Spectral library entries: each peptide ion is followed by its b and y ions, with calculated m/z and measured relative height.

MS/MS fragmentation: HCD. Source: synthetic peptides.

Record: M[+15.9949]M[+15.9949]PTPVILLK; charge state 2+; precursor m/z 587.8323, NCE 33
880.587   100 <y8>
295.078   37 <b2>
682.486   36 <y6>
147.113   12 <y1>
260.197   12 <y2>
373.281   11 <y3>
802.384   9 <b7>
689.300   8 <b6>
486.365   7 <y4>
783.534   7 <y7>
440.797   6 <y8++>
514.315   6 <y9++>
493.179   4 <b4>
915.468   4 <b8>
341.747   2 <y6++>
1027.622   2 <y9>
585.433   1 <y5>

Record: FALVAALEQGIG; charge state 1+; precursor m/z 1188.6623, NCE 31
573.340   100 <b6>
332.197   65 <b3>
502.302   52 <b5>
686.424   44 <b7>
1000.546   40 <b10>
431.265   30 <b4>
815.466   25 <b8>
219.113   24 <b2>
374.203   13 <y4>
943.525   7 <b9>
189.123   3 <y2>
503.246   3 <y5>
687.367   3 <y7>

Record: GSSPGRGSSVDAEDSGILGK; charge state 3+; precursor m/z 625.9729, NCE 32
689.383   100 <y7>
822.913   80 <y17++>
818.425   64 <y8>
317.218   60 <y3>
1004.490   60 <y10>
204.134   54 <y2>
574.356   51 <y6>
889.463   44 <y9>
987.449   33 <b11>
866.429   29 <y18++>
773.354   28 <b9>
872.422   26 <b10>
487.324   22 <y5>
774.387   17 <y16++>
147.113   12 <y1>
145.061   11 <b2>
542.268   10 <b6>
686.322   10 <b8>
1058.486   10 <b12>
430.302   7 <y4>
159.113   5 <y3++>
494.228   5 <b11++>
529.747   4 <b12++>
594.268   4 <b13++>
436.715   3 <b10++>
445.235   3 <y9++>
651.781   3 <b14++>
1103.558   3 <y11>
1302.556   3 <b14>
232.093   2 <b3>
1187.529   2 <b13>
1446.609   2 <b16>
271.638   1 <b6++>
723.808   1 <b16++>

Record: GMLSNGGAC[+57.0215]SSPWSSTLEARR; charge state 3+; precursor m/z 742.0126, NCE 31
961.942   100 <y18++>
861.405   87 <y16++>
918.426   61 <y17++>
832.894   43 <y15++>
768.865   42 <y13++>
804.383   29 <y14++>
189.069   26 <b2>
688.849   26 <y12++>
1018.484   23 <y19++>
601.817   17 <y10++>
302.153   15 <b3>
645.333   14 <y11++>
175.119   13 <y1>
402.257   6 <y3>
389.185   5 <b4>
1202.628   4 <y10>
266.154   3 <y4++>
460.251   1 <y8++>
560.250   1 <b6>

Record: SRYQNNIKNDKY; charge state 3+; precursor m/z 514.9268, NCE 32
763.348   100 <b6>
182.081   68 <y1>
649.305   63 <b5>
617.302   57 <b10++>
667.341   57 <y5>
535.262   46 <b4>
876.432   42 <b7>
681.350   39 <b11++>
650.320   31 <y10++>
539.246   25 <y4>
1004.527   23 <b8>
382.178   19 <b6++>
559.789   18 <b9++>
310.176   15 <y2>
407.204   13 <b3>
244.140   12 <b2>
780.425   10 <y6>
325.156   7 <b5++>
334.174   6 <y5++>
425.203   6 <y3>
894.468   6 <y7>
438.720   5 <b7++>
502.767   4 <b8++>
268.135   3 <b4++>
390.716   3 <y6++>
1233.597   3 <b10>
504.759   2 <y8++>

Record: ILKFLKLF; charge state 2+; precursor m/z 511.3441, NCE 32
166.086   100 <y1>
795.513   93 <y6>
502.339   91 <b4>
398.260   56 <y6++>
667.418   49 <y5>
407.265   39 <y3>
454.802   37 <y7++>
279.170   35 <y2>
743.518   33 <b6>
227.175   30 <b2>
520.349   28 <y4>
908.597   22 <y7>
615.423   19 <b5>
355.270   18 <b3>

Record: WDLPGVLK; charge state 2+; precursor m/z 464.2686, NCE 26
741.451   100 <y7>
513.340   93 <y5>
626.424   70 <y6>
302.114   45 <b2>
260.197   15 <y2>
147.113   13 <y1>
415.198   7 <b3>
416.287   7 <y4>
257.173   2 <y5++>
359.265   2 <y3>
668.340   2 <b6>
781.424   1 <b7>